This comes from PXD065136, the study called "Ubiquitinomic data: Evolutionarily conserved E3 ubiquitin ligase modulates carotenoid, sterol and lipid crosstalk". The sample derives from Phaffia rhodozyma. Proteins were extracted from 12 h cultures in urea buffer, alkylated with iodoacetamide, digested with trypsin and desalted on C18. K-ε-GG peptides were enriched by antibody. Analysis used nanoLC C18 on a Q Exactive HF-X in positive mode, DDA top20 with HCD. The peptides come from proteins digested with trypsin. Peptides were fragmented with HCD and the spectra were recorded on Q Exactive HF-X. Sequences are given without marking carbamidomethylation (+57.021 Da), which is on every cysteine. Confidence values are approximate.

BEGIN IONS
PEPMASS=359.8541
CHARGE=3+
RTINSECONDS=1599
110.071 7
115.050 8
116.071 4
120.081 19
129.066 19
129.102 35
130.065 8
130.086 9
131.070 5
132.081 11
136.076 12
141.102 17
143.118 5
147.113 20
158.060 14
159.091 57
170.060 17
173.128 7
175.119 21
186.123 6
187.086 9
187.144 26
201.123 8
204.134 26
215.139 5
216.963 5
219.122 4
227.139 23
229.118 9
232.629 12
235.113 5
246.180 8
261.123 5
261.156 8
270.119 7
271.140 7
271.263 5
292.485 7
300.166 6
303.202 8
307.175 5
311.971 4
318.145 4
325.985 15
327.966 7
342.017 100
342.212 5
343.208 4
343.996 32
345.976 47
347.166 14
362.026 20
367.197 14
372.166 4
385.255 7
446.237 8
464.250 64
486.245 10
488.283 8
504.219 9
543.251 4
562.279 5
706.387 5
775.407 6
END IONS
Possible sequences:
1. GAWGK(gg)PYGK (near certain, 99%)
Modified residues: a diglycine remnant of ubiquitin on K5
Chemical formula: C50H72N14O13
Share of listed intensity explained: 34%
Cleavages seen: 6 of 8
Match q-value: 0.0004
Source protein: 60s ribosomal protein l10 (A0A0F7SYR7)
Order taken from the database: G1-A2, W3-G4
Peak annotations:
b_2	129.066
y_1-H2O	129.102
y_1-NH3	130.086
immonium Y	136.076
y_1	147.113
immonium W	159.091
y_2-H2O	186.123
y_2	204.134
y_4²⁺	232.629
PYG internal	318.145
y_3	367.197
b_4	372.166
y_4-H2O	446.237
y_4	464.250
WGK(gg) internal	486.245
y_5	706.387